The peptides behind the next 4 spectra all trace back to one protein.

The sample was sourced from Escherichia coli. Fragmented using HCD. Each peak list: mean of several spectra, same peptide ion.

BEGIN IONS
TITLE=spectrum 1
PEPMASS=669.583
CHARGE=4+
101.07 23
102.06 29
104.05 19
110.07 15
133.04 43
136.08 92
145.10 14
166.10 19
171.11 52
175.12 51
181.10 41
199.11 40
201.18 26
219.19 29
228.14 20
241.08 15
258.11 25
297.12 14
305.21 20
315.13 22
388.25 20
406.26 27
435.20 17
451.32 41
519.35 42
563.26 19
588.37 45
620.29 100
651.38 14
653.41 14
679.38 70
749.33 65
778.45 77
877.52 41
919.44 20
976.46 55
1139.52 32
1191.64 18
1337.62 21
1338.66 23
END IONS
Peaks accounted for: y1 +R = 175.12 | y3 +ME = 435.20 | y5 +GA = 563.26 | y6 +G = 620.29 | y7 +E = 749.33 | y9 +GL = 919.44 | y10 +G = 976.46 | y11 +Y = 1139.52 | y13 +PT = 1337.62 | b1 +(itraq8)-T = 406.26 | b2 +L = 519.35 | b3 +C(cam) = 679.38 | b4 +V = 778.45 | b5 +V = 877.52 | b8 +QEG = 1191.64 | a3 = 651.38 | internal GL = 171.11 | internal PT-18 = 181.10 | internal PT = 199.11 | internal VQ = 228.14 | internal QE = 258.11 | internal QEG-18 = 297.12 | internal QEG = 315.13 | immonium Q = 101.07 | immonium E = 102.06 | immonium M = 104.05 | immonium C(cam) = 133.04 | immonium Y = 136.08 | intact tag = 305.21
Suggested sequence: (itraq8)-TLC(cam)VVQEGFPTYGGLEGGAMER (99%)

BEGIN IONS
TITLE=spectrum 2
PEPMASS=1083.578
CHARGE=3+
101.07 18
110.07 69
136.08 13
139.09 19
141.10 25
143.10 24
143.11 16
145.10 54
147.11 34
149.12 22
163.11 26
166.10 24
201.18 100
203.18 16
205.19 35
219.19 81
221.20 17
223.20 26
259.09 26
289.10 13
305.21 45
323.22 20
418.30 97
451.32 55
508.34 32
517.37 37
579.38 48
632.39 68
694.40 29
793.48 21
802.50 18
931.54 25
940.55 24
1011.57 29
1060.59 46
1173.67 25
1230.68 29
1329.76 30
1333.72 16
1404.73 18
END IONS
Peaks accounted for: y1 +K(itraq8) = 451.32 | y2 +G = 508.34 | y3 +A = 579.38 | y4 +D = 694.40 | y5 +V = 793.48 | y6 +F = 940.55 | y7 +A = 1011.57 | y11 = 1333.72 | b1 +(itraq8)-L = 418.30 | b2 +V = 517.37 | b3 +D = 632.39 | b5 +GL = 802.50 | b6 +E = 931.54 | b7 +E = 1060.59 | b8 +I = 1173.67 | b9 +G = 1230.68 | b10 +V = 1329.76 | internal EE = 259.09 | internal C(cam)Q = 289.10 | immonium Q = 101.07 | immonium H = 110.07 | intact tag = 305.21
Suggested sequence: (itraq8)-LVDGLEEIGVVC(cam)QQAGGHAAFVDAGK(itraq8) (99%)

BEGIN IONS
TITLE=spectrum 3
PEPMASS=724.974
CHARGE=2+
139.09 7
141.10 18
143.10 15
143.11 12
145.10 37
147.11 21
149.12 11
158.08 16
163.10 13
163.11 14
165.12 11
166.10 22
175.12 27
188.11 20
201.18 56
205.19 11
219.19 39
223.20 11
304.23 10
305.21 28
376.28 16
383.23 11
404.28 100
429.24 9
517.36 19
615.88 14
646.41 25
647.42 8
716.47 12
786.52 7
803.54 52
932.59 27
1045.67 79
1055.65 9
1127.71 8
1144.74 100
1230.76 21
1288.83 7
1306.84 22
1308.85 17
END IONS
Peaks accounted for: y1 +R = 175.12 | y4 +PVK(itraq8) = 803.54 | y5 +E = 932.59 | y6 +I = 1045.67 | b1 +(itraq8)-V = 404.28 | b2 +I = 517.36 | b3 +E = 646.41 | y4-17 = 786.52 | a1 = 376.28 | parent-17^2+ = 716.47 | intact tag = 305.21 | b3 M+1 = 647.42
Suggested sequence: (itraq8)-VIEPVK(itraq8)R (98%)

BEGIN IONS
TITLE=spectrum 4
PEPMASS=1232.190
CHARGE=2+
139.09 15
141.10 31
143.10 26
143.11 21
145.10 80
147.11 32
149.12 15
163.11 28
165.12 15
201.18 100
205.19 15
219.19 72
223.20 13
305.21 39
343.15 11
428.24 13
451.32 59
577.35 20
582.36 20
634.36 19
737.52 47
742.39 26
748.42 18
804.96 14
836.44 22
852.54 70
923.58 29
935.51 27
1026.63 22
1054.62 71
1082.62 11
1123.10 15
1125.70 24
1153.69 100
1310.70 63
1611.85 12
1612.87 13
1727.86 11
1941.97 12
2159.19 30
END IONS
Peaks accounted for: y1 +K(itraq8) = 451.32 | y2 +M = 582.36 | y3 +C(cam) = 742.39 | y7 = 1082.62 | y9 +PM = 1310.70 | y12 +AMV = 1611.85 | b1 +(itraq8)-K(itraq8) = 737.52 | b2 +D = 852.54 | b3 +A = 923.58 | b4 +M = 1054.62 | b5 +V = 1153.69 | b9^2+ = 748.42 | b10^2+ +L = 804.96 | a4 = 1026.63 | a5 = 1125.70 | internal PMGG = 343.15 | intact tag = 305.21 | y12 M+1 = 1612.87
Suggested sequence: (itraq8)-K(itraq8)DAMVPMGGLLC(cam)MK(itraq8) (99%)

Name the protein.
Tryptophanase (tnaA, P0A853).

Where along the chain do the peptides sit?
VIEPVKR (15-21), KDAMVPMGGLLCMK (270-283), TLCVVQEGFPTYGGLEGGAMER (296-317), LVDGLEEIGVVCQQAGGHAAFVDAGK (341-366).

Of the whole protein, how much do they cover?
The covered part amounts to 69 of 471 residues (15%).